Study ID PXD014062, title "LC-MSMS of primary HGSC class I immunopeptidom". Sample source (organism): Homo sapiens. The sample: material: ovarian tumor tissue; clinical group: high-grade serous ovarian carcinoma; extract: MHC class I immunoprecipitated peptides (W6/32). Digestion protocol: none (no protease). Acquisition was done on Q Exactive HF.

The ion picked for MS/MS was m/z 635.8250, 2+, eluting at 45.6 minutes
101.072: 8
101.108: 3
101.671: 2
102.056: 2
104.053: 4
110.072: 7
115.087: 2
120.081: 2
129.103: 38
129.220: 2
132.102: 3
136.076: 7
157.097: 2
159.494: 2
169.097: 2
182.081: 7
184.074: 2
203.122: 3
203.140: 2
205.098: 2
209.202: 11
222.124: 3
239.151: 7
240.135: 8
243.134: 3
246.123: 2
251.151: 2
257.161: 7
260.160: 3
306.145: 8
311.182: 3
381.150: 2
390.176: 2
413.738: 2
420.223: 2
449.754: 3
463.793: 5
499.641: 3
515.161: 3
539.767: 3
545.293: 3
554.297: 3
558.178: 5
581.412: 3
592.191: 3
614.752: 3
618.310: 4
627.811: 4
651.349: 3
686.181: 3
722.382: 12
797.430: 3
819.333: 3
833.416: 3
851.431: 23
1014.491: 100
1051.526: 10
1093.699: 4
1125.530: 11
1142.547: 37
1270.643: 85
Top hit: KQYEAARLEY
Probability: 99%
Formula: C57H87N15O18
Mass error: +0.1 ppm
Bond coverage: 6 of 9
Source protein: Arfaptin-2 (ARFIP2, P53365)
Residues: 226-235
Species: Homo sapiens
Fragment ions: [(1014.491, "y8"), (1270.643, "prec"), (1142.547, "y9"), (851.431, "y7"), (722.382, "y6"), (1125.530, "y9-NH3"), (101.072, "imm Q"), (240.135, "b2-NH3"), (239.151, "b2-H2O"), (136.076, "imm Y"), (257.161, "b2"), (182.081, "y1"), (545.293, "b9++"), (651.349, "y5"), (101.108, "a1"), (833.416, "y7-H2O"), (243.134, "int. LE"), (420.223, "b3"), (102.056, "imm E")]